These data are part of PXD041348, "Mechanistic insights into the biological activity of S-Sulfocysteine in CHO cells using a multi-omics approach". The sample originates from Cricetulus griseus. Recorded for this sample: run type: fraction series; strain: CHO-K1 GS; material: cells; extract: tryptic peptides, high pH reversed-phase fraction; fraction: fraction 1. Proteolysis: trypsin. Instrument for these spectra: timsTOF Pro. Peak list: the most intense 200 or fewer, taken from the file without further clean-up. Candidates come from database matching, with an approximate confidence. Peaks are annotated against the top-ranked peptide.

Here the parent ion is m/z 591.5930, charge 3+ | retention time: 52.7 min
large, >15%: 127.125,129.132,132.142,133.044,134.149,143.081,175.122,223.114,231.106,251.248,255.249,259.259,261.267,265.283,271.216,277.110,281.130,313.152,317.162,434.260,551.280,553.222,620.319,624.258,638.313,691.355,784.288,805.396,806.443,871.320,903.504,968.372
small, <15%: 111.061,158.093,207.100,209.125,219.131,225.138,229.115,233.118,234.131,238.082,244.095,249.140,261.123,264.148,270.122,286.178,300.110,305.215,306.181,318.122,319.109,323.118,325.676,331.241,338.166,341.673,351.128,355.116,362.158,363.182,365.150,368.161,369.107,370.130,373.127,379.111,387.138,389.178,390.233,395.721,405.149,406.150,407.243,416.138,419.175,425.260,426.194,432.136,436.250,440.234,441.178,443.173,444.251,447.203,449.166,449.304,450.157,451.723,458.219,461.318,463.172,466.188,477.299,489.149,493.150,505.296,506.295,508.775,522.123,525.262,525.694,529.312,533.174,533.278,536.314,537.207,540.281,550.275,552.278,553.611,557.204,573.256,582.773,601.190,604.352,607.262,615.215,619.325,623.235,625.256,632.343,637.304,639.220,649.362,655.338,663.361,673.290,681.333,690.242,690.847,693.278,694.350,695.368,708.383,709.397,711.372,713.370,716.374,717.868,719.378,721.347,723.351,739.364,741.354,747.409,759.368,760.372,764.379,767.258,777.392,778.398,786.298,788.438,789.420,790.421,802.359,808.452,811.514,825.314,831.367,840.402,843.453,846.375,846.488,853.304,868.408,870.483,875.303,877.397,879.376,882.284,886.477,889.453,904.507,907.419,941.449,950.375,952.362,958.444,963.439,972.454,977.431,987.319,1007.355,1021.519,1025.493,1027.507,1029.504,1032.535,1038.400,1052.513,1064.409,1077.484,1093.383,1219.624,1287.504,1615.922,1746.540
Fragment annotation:
175.122: y1 +R
466.188: y3 +MC[Carbamidomethyl]
553.222: y4 +S
277.110: y4++
624.258: y5 +A
784.288: y6 +C[Carbamidomethyl]
871.320: y7 +S
968.372: y8 +P
434.260: b1 +[TMTpro]-E
505.296: b2 +A
620.319: b3 +D
691.355: b4 +A
805.396: b5 +N
158.093: y1-NH3
318.122: y2-NH3
449.166: y3-NH3
767.258: y6-NH3
853.304: y7-H2O
950.375: y8-H2O
1064.409: y9-H2O
972.454: b7-NH3
477.299: a2
663.361: a4
319.109: internal SC[Carbamidomethyl]A
379.111: internal SMC[Carbamidomethyl]
133.044: imm. C(cam)
305.215: intact tag
127.125: tag reporter
129.132: tag reporter
132.142: tag reporter
134.149: tag reporter
506.295: b2 M+1
625.256: y5 M+1
Candidates:
1) [TMTpro]-EADANPSC[Carbamidomethyl]ASMC[Carbamidomethyl]R | 0.99
PTMs: a TMTpro tag on the N-terminus, carbamidomethylation on C8 and carbamidomethylation on C12; Error: -2.3 ppm